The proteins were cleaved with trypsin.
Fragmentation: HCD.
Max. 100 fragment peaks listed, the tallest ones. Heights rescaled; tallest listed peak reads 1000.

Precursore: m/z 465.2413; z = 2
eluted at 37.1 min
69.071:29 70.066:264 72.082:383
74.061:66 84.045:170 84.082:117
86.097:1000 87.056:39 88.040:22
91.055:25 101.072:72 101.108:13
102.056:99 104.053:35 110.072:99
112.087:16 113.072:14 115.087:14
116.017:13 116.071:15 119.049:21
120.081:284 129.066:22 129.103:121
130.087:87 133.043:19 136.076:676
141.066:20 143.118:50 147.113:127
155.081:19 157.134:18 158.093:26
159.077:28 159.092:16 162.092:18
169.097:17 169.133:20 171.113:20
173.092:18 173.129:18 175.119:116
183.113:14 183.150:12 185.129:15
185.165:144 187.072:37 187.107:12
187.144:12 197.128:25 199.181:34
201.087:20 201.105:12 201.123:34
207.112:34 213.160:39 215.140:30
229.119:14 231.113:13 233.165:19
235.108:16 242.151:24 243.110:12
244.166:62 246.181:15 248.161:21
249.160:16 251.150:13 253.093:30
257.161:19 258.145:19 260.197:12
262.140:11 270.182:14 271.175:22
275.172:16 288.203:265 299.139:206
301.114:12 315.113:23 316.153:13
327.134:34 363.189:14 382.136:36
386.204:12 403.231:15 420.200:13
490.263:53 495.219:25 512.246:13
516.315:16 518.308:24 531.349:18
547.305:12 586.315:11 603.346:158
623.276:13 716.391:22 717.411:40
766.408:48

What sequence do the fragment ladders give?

In neutral form, the 2+ precursor at m/z 465.2413 has a mass of 928.468 Da.

Stepping through the y ions from the C-terminus, beginning from water plus a proton (19.018):
y1 175.119: +156.101 = R
y2 288.203: +113.084 = L/I
y3 403.231: +115.028 = D
y4 490.263: +87.032 = S
y5 603.346: +113.083 = L/I
y6 766.408: +163.062 = Y
MH+ exceeds the last y ion by 163.07, corresponding to Y

The assignment is YYLSDLR, and calculation gives its mass as 928.465 Da. These steps cannot tell L from I.

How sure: confident, 99%
What each peak is:
y1 175.119
y2 288.203
y3 403.231
y4 490.263
y5 603.346
y6 766.408
b2 327.134
y1-NH3 158.093
y2-NH3 271.175
y3-NH3 386.204
y5-NH3 586.315
a2 299.139
internal LS-CO 173.129
internal LS-H2O 183.113
internal LS 201.123
internal DL 229.119
internal LSD 316.153
L/I immonium 86.097
D immonium 88.040
R-NH3 immonium 112.087
Y immonium 136.076